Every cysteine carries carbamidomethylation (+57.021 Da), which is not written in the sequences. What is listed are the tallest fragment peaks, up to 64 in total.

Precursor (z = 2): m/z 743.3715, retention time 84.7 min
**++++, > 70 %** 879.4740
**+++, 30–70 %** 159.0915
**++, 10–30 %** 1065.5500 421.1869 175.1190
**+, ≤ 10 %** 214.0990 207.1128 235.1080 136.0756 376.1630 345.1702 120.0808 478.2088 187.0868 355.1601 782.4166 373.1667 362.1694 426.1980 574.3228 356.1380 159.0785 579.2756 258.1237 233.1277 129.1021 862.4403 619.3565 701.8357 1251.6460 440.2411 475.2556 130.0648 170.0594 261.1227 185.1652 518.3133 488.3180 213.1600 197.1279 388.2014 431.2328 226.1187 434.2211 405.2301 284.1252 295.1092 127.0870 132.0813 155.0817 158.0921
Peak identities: 175.12 is y(1) +R | 405.23 is y(3) +VM | 518.31 is y(4) +L | 619.36 is y(5) +T | 782.42 is y(6) +Y | 879.47 is y(7) +P | 440.24 is y(7)++ | 1065.55 is y(8) +W | 1251.65 is y(9) +W | 235.11 is b(2) +YA | 421.19 is b(3) +W | 158.09 is y(1)-NH3 | 388.20 is y(3)-NH3 | 862.44 is y(7)-NH3 | 431.23 is y(7)-H2O++ | 207.11 is a(2) | 185.17 is LV-CO internal | 213.16 is LV internal | 233.13 is PY-CO internal | 258.12 is AW internal | 261.12 is PY internal | 345.17 is WW-CO internal | 362.17 is PYT internal | 373.17 is WW internal | 475.26 is PYTL internal | 574.32 is PYTLV internal | 136.08 is Imm-Y | 159.09 is Imm-W
Best candidate: YAWWPYTLVMR (prob. 0.99)
Modifications: none
Monoisotopic mass: 1484.7275 Da
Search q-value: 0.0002
Precursor neutral mass: 1484.728 Da
Residues the ladder does not order: Y1-A2, V9-M10

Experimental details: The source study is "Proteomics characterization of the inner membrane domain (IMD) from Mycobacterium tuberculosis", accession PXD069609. The material is from Mycobacterium tuberculosis TBR27. Sample conditions: material: inner membrane domain fraction; medium: Middlebrook 7H9 with OADC. The peptides result from digestion with trypsin. What were the spectra measured on? Q Exactive.